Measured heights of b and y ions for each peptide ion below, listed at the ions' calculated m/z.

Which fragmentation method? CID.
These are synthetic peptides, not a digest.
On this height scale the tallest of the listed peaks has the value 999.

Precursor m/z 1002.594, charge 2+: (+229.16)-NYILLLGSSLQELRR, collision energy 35
```text
344.213:176 "b(1)";
444.304:176 "y(3)";
507.276:411 "b(2)";
620.361:676 "b(3)";
701.405:29 "y(5)";
733.445:793 "b(4)";
749.459:59 "y(13)²⁺";
814.489:147 "y(6)";
830.991:235 "y(14)²⁺";
846.529:940 "b(5)";
901.521:147 "y(7)";
915.538:558 "b(14)²⁺";
959.613:793 "b(6)";
988.553:59 "y(8)";
1016.634:176 "b(7)";
1045.575:235 "y(9)";
1103.666:118 "b(8)";
1158.659:147 "y(10)";
1190.698:29 "b(9)";
1271.743:118 "y(11)";
1303.782:29 "b(10)";
1384.827:118 "y(12)";
1431.841:118 "b(11)";
1497.911:59 "y(13)";
1560.883:382 "b(12)";
1673.968:118 "b(13)";
1830.069:999 "b(14)"
```

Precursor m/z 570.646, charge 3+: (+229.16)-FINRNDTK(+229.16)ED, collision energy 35
```text
377.239:119 "b(1)";
380.737:169 "b(4)²⁺";
437.758:102 "b(5)²⁺";
475.735:17 "y(6)²⁺";
490.323:220 "b(2)";
495.272:999 "b(6)²⁺";
545.796:68 "b(7)²⁺";
553.786:119 "y(7)²⁺";
604.366:136 "b(3)";
610.807:68 "y(8)²⁺";
620.345:152 "y(3)";
667.349:169 "y(9)²⁺";
721.393:847 "y(4)";
760.467:102 "b(4)";
836.420:119 "y(5)";
950.463:102 "y(6)";
989.537:51 "b(6)"
```

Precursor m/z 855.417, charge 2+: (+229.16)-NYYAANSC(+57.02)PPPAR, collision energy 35
```text
343.209:90 "y(3)";
344.213:470 "b(1)";
440.262:160 "y(4)";
485.232:20 "y(9)²⁺";
507.276:589 "b(2)";
520.751:360 "y(10)²⁺";
537.314:999 "y(5)";
602.282:40 "y(11)²⁺";
670.340:779 "b(3)";
697.345:190 "y(6)";
741.377:619 "b(4)";
784.377:320 "y(7)";
812.414:470 "b(5)";
898.420:370 "y(8)";
926.457:330 "b(6)";
969.457:569 "y(9)";
1013.489:250 "b(7)";
1040.494:739 "y(10)";
1173.520:769 "b(8)";
1203.557:599 "y(11)";
1270.572:30 "b(9)";
1366.621:380 "y(12)";
1367.625:330 "b(10)";
1464.678:30 "b(11)";
1535.715:130 "b(12)"
```